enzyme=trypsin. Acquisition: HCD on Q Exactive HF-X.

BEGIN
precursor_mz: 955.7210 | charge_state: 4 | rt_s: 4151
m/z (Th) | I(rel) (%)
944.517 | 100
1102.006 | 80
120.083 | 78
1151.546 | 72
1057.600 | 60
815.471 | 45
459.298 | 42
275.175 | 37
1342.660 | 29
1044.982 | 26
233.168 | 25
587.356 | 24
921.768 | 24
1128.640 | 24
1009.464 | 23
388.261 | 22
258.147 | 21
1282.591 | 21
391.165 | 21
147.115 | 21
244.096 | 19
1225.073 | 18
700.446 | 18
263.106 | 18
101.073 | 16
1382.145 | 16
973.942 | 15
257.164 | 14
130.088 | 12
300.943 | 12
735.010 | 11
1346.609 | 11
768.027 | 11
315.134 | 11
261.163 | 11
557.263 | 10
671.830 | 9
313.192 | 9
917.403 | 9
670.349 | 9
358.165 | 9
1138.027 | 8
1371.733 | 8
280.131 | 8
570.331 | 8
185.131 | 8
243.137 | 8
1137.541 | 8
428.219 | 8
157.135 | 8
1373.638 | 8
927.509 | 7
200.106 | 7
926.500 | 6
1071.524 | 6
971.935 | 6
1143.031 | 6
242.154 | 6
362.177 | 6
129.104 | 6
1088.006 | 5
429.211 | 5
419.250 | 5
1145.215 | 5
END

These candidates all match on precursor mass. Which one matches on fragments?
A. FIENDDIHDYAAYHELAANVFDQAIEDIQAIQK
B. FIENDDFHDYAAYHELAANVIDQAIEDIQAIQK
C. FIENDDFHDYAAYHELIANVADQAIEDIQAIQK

Pick A, FIENDDIHDYAAYHELAANVFDQAIEDIQAIQK. b and y ions matched: 24 for A, 16 for B and 16 for C.

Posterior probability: 99%
Fragment assignments: 944.52 [y8+] | 1102.01 [b19++] | 120.08 [immonium F] | 1151.55 [b20++] | 1057.60 [y9+] | 815.47 [y7+] | 459.30 [y4+] | 275.18 [y2+] | 1044.98 [b18++] | 233.17 [a2+] | 587.36 [y5+] | 921.77 [b24+++] | 1128.64 [y10+] | 1009.46 [b17++] | 388.26 [y3+] | 258.15 [y2-NH3+] | 1282.59 [b22++] | 391.17 [internal-FDQ] | 147.12 [y1+] | 244.10 [internal-EN] | 1225.07 [b21++] | 700.45 [y6+] | 263.11 [internal-FD] | 101.07 [immonium Q] | 1382.15 [b24++] | 973.94 [b16++] | 257.16 [y2-H2O+] | 130.09 [y1-NH3+] | 735.01 [b19+++] | 1346.61 [b23++] | 768.03 [b20+++] | 315.13 [internal-DQA] | 261.16 [b2+] | 313.19 [internal-QAI] | 917.40 [b15++] | 358.17 [internal-IED] | 1371.73 [y12+] | 570.33 [y5-NH3+] | 185.13 [internal-LA] | 243.14 [internal-IE] | 428.22 [internal-DQAI] | 157.14 [internal-LA-CO] | 1373.64 [b24-NH3++] | 927.51 [y8-H2O+ M+1] | 200.11 [internal-QA] | 926.50 [y8-H2O+] | 1143.03 [b20-NH3++] | 242.15 [internal-IQ] | 362.18 [internal-VFD] | 129.10 [y1-H2O+]